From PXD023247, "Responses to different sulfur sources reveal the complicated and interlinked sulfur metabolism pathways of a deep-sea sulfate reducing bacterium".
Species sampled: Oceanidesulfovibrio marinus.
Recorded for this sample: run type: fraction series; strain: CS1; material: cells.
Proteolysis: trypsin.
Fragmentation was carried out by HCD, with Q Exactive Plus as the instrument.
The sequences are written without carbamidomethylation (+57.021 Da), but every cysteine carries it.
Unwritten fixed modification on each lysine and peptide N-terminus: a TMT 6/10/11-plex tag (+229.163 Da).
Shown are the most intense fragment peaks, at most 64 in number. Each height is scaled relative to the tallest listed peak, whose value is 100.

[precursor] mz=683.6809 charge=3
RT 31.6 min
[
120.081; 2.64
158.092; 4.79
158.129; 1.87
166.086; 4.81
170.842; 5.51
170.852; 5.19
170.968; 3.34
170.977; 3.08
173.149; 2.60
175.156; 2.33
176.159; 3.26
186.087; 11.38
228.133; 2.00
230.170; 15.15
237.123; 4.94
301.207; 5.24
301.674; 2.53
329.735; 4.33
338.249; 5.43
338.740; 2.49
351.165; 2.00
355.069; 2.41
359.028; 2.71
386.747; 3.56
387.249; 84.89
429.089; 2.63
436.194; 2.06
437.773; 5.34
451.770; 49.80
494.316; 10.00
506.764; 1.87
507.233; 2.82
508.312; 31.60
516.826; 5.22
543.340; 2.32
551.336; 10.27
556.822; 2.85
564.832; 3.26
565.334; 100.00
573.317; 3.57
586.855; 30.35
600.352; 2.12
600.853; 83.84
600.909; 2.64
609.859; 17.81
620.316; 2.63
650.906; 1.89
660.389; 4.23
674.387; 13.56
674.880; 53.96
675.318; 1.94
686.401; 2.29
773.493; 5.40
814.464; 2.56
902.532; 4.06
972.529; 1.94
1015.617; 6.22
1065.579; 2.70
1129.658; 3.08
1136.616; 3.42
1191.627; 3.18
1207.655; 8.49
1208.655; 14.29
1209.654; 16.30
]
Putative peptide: QSQIQSEAEQALATCR [90%]
Elemental formula: C80[13C]4H142N25[15N]O31S
Calculated mass: 2048.0160 Da
Precursor mass error: +2.4 ppm
Explained intensity: 5%
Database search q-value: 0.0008
Neutral mass: 2048.021 Da
Stretches of unproven order: Q1-Q3, S6-A11, T14-R16
Peak assignments: y1-17 158.092, intact tag 230.170, y3 436.194, y4 507.233, b3 573.317, y5 620.316, b4 686.401, b5 814.464